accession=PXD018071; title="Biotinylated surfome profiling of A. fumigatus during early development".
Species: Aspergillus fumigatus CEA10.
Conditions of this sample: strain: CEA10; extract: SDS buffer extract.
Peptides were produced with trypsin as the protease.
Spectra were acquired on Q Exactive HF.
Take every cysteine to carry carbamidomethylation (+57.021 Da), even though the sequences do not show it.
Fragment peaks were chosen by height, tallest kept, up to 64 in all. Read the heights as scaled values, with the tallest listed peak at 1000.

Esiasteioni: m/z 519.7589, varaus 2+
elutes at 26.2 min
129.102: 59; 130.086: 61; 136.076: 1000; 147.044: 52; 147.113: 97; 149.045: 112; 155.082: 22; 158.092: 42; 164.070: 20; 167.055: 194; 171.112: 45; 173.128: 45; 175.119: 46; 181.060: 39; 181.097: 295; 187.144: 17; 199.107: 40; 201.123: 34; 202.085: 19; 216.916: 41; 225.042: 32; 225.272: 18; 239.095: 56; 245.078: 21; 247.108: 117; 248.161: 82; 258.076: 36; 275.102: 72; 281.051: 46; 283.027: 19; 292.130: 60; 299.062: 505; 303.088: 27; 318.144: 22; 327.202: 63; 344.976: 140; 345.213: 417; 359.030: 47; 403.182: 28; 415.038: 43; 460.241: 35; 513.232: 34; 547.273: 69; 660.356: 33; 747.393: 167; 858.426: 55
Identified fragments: 147.113 y1 | 248.161 y2 | 345.213 y3 | 460.241 y4 | 547.273 y5 | 660.356 y6 | 747.393 y7 | 292.130 b2 | 129.102 y1-18 | 130.086 y1-17 | 327.202 y3-18 | 858.426 y8-17 | 275.102 b2-17 | 171.112 internal PT-28 | 173.128 internal SL-28 | 181.097 internal PT-18 | 199.107 internal PT | 201.123 internal SL | 403.182 internal SLSD | 136.076 Y immonium
Possible identities:
  YQSLSDPTK (0.99)
Elemental formula: C45H71N11O17
Theoretical neutral mass: 1037.5029 Da
Precursor mass error: +0.3 ppm
Source protein: Heat shock protein 90 (hsp90, P40292)
Location: 47-55
Organism: Aspergillus fumigatus
Residues whose order the peaks leave open: Y1-Q2